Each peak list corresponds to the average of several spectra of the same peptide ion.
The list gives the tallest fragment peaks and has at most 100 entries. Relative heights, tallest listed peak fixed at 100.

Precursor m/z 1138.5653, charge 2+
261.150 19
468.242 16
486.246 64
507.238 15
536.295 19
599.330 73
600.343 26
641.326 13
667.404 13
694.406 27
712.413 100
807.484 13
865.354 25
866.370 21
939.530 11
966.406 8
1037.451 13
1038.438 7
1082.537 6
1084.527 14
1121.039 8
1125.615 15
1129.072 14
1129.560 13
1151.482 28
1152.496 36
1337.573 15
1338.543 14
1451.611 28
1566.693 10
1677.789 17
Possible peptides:
#1 SVLDALLINWNATYDYYNK [99%]
Molecular formula: C106H154N24O32
Calculated monoisotopic mass: 2275.1161 Da
Matched intensity: 82%
Backbone bonds with an ion: 10 of 18
Identified fragments:
712.413  b7
599.330  b6
486.246  b5
1152.496  y9 iso1
1151.482  y9
1451.611  y11
694.406  b7-H2O
600.343  b6 iso1
865.354  y6
866.370  y6 iso1
261.150  y2
1677.789  y13
468.242  b5-H2O
1125.615  b10
1337.573  y10
807.484  b8-H2O
1129.560  precursor-H2O²⁺
1037.451  y8
939.530  b9
966.406  y7
1038.438  y8 iso1

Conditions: In terms of species, the sample is from Zea mays. Fragmentation method: CID.